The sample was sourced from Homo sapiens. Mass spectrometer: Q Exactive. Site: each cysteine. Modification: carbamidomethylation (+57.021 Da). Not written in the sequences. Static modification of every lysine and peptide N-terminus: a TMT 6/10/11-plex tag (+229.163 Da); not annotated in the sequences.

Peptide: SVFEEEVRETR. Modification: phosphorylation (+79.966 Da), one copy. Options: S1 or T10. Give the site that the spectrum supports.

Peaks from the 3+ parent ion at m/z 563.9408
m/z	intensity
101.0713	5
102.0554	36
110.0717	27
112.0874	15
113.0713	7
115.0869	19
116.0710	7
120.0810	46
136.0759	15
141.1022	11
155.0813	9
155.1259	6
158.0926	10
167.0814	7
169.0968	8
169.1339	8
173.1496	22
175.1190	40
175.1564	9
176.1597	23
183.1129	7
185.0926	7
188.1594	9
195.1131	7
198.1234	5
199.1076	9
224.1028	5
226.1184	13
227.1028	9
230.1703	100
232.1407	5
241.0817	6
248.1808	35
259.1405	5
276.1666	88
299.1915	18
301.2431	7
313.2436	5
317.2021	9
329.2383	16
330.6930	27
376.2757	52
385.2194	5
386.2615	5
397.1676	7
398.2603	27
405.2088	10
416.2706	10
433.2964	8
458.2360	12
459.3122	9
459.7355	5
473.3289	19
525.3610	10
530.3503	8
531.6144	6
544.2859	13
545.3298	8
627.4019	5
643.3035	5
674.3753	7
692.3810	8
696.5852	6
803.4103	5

With the modification at S1, the peptide reads S[+79.9663]VFEEEVRETR. y_2 at 276.1666, y_5++ at 330.6930 and y_3 at 405.2088 can be matched with the modification on S1, but not with it on T10.

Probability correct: 99%
Peak assignments: 102.0554: E immonium; 112.0874: R-NH3 immonium; 120.0810: F immonium; 158.0926: y_1-NH3; 175.1190: y_1; 230.1703: tag ion; 259.1405: y_2-NH3; 276.1666: y_2; 330.6930: y_5++; 385.2194: internal EVR; 397.1676: b_1; 398.2603: b_2-H3PO4; 405.2088: y_3; 459.7355: y_7++; 544.2859: y_4-NH3; 545.3298: b_3-H3PO4; 643.3035: b_3; 674.3753: b_4-H3PO4; 803.4103: b_5-H3PO4